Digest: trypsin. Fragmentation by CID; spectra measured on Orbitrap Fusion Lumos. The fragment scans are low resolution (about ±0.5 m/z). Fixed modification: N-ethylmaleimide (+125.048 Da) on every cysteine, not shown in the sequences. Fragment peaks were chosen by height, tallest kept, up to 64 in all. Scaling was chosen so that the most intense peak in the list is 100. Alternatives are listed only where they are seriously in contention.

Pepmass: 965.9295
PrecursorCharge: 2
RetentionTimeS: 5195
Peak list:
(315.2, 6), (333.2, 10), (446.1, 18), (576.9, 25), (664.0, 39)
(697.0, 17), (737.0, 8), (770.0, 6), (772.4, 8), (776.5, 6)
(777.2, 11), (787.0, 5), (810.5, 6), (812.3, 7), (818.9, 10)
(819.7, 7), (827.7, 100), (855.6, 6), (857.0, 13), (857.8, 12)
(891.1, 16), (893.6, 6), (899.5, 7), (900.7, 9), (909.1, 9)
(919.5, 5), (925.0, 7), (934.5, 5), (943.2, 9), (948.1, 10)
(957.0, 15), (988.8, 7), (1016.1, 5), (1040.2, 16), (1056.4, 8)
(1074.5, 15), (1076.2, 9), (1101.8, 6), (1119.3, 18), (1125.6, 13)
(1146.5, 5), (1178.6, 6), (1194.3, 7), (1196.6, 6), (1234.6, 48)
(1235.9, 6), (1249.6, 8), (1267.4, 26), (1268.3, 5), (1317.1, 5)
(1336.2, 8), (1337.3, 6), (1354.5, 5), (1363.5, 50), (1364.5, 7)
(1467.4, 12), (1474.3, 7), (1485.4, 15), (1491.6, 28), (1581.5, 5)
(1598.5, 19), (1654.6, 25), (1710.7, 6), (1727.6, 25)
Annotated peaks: 333.2: y3; 446.1: y4; 576.9: y5; 664.0: y6; 777.2: y7; 1119.3: y9; 1234.6: y10; 1363.5: y11; 1491.6: y12; 1654.6: y13; 827.7: y13^2; 909.1: y14^2; 697.0: b5; 812.3: b6; 1040.2: b7; 1267.4: b9; 1354.5: b10; 1485.4: b11; 1598.5: b12; 1727.6: b13; 818.9: y13-H2O^2; 1467.4: b11-H2O; 1581.5: b12-NH3; 957.0: parent-H2O^2; 1268.3: b9 isotope; 1364.5: y11 isotope
Assignment: IYYQEDCNLSMLEGK, 0.99
Modifications: only the fixed ones
Molecular formula: C84H127N19O29S2
Calculated monoisotopic mass: 1929.8489 Da
Precursor error: -2.3 ppm
Bonds covered: 13 of 14
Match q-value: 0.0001